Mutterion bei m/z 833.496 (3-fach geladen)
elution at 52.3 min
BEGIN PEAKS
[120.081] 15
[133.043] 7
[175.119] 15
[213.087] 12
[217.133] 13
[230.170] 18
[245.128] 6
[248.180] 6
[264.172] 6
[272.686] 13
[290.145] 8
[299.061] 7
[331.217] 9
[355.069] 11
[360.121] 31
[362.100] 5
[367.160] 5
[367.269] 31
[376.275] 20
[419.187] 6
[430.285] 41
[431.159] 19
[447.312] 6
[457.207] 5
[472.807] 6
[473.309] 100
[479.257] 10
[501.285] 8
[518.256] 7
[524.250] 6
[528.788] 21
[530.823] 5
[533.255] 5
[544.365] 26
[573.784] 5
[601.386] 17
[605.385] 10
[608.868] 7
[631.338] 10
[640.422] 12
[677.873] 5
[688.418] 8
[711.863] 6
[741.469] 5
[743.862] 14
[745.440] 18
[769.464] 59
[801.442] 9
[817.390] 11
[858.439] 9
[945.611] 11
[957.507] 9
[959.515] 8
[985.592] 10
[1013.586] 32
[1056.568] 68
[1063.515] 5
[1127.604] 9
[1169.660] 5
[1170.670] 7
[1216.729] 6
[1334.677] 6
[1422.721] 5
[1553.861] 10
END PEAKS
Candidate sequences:
#1 (+229.16)-VGDEVEVVILGVDPDK(+229.16)K(+229.16), probability 99%
Modifications: a TMT 6/10/11-plex tag on the N-terminus, a TMT 6/10/11-plex tag on K16 and a TMT 6/10/11-plex tag on K17
Elemental formula: C104[13C]12H195N22[15N]3O34
Calculated mass: 2497.4612 Da
Share of listed intensity explained: 35%
Bonds covered: 10 of 16
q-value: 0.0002
From protein: Small ribosomal subunit protein bS1 (DQK91_03295, A0A6P1ZKT8)
Residues: 340-356
Observed mass: 2497.466 Da
Explained peaks:
BEGIN PEAKS
[120.081] 15 "?"
[133.043] 7 "?"
[175.119] 15 "?"
[213.087] 12 "?"
[217.133] 13 "?"
[230.170] 18 "intact tag"
[245.128] 6 "?"
[248.180] 6 "?"
[264.172] 6 "?"
[272.686] 13 "?"
[290.145] 8 "?"
[299.061] 7 "?"
[331.217] 9 "?"
[355.069] 11 "?"
[360.121] 31 "?"
[362.100] 5 "?"
[367.160] 5 "?"
[367.269] 31 "y2++"
[376.275] 20 "y1"
[419.187] 6 "?"
[430.285] 41 "?"
[431.159] 19 "?"
[447.312] 6 "?"
[457.207] 5 "?"
[472.807] 6 "?"
[473.309] 100 "y4++"
[479.257] 10 "?"
[501.285] 8 "b3"
[518.256] 7 "?"
[524.250] 6 "?"
[528.788] 21 "?"
[530.823] 5 "y5++"
[533.255] 5 "?"
[544.365] 26 "?"
[573.784] 5 "?"
[601.386] 17 "?"
[605.385] 10 "?"
[608.868] 7 "y7++"
[631.338] 10 "?"
[640.422] 12 "?"
[677.873] 5 "?"
[688.418] 8 "?"
[711.863] 6 "?"
[741.469] 5 "?"
[743.862] 14 "?"
[745.440] 18 "?"
[769.464] 59 "?"
[801.442] 9 "?"
[817.390] 11 "?"
[858.439] 9 "b6"
[945.611] 11 "y4"
[957.507] 9 "b7"
[959.515] 8 "?"
[985.592] 10 "?"
[1013.586] 32 "?"
[1056.568] 68 "b8"
[1063.515] 5 "?"
[1127.604] 9 "?"
[1169.660] 5 "b9"
[1170.670] 7 "b9 isotope"
[1216.729] 6 "y7"
[1334.677] 6 "?"
[1422.721] 5 "?"
[1553.861] 10 "b13"
END PEAKS
Likely also present: (+229.16)-TVPIEPFPDM(+15.99)APGTGIIVEDR, charge 3, m/z 833.77; its peaks: y1 175.119, y2 290.145, y3 419.187, b2 430.285, y4 518.256, y5 631.338, b4 640.422, b5 769.464, y7 801.442, y9 959.515, b7 1013.586, y11 1127.604

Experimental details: The sample was taken from Oceanidesulfovibrio marinus. Conditions of this sample: run type: fraction series; strain: CS1; material: cells. Digest: trypsin. Data were collected with HCD fragmentation on Q Exactive Plus.